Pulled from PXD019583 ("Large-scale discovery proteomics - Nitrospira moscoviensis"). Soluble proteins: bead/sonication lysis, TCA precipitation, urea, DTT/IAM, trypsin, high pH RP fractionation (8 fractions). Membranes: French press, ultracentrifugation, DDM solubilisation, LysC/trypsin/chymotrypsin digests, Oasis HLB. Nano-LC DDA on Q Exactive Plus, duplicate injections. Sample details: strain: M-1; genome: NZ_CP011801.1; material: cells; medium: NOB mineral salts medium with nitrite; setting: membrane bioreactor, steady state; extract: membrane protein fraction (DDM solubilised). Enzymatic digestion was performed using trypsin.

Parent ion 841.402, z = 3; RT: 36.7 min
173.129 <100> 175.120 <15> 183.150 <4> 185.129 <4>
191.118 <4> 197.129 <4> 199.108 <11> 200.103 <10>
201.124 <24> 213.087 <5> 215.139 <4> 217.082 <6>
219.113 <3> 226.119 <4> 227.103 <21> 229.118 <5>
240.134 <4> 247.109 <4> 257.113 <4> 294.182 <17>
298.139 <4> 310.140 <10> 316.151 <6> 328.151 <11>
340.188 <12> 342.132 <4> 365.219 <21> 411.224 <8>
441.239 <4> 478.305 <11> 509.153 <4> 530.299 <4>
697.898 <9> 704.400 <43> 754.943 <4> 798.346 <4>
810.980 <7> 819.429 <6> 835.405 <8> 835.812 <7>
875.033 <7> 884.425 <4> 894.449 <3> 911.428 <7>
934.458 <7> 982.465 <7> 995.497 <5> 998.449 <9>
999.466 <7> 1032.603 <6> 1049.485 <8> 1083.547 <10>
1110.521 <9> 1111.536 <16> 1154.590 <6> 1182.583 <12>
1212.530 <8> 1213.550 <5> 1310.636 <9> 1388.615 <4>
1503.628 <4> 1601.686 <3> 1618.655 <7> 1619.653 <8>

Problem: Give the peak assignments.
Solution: a2 (173.129); LA internal (185.129); AF-28 internal (191.118); PE-28 internal (199.108); AQ internal (200.103); b2 (201.124); DP internal (213.087); DT internal (217.082); AF internal (219.113); PE internal (227.103); ID internal (229.118); y2 (294.182); b3-18 (298.139); b3 (316.151); PEI internal (340.188); DPE internal (342.132); y3 (365.219); PEIA internal (411.224); y4 (478.305); YDDD internal (509.153); y6 (704.400); y7 (819.429); b7 (835.405); y8 (934.458); b8 (998.449); y9 (1049.485); a9 (1083.547); b9 (1111.536); a10 (1154.590); b10 (1182.583); b11 (1310.636)

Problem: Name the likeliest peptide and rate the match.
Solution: SIDTFDRYLAQYDDDPEIAFK
Match probability: 0.99

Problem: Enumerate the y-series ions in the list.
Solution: y2, y3, y4, y6, y7, y8 and y9.